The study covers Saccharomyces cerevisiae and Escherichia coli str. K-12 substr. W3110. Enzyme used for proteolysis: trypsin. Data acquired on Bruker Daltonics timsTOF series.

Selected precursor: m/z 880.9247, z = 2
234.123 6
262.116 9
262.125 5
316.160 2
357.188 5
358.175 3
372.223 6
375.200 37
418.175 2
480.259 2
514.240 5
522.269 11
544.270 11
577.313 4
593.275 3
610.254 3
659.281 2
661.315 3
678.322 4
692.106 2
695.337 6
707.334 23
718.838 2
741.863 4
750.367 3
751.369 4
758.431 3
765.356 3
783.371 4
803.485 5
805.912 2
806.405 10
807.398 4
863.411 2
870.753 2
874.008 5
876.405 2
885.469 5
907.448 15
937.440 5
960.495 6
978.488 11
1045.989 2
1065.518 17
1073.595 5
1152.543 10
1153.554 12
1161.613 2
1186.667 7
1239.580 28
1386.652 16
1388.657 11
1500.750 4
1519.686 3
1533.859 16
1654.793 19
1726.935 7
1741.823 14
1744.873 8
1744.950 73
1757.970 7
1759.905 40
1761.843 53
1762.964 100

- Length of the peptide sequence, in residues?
  The peptide is 16 residues long.

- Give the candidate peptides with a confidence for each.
  NFIFSSSATVYGDQPK 99%

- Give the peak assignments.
  234.123,a2
262.116,b2
357.188,b3-H2O
358.175,b3-NH3
372.223,y3
375.200,b3
522.269,b4
544.270,y5
678.322,b6-H2O
707.334,y6
741.863,y14-NH3^2
750.367,y14^2
765.356,b7-H2O
783.371,b7
806.405,y7
907.448,y8
937.440,b9-H2O
978.488,y9
1065.518,y10
1152.543,y11
1153.554,y11 13C
1239.580,y12
1386.652,y13

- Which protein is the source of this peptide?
  UDP-glucose 4-epimerase (galE, P09147, Escherichia coli), residues 118 to 133.

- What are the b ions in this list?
  b2, b3, b4 and b7.

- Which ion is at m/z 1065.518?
  Assignment for m/z 1065.518: y10, i.e. the last 10 residues (SATVYGDQPK), charge 1+.

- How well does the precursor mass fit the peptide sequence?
  The m/z calculates to 880.9281, so the error is -3.9 ppm.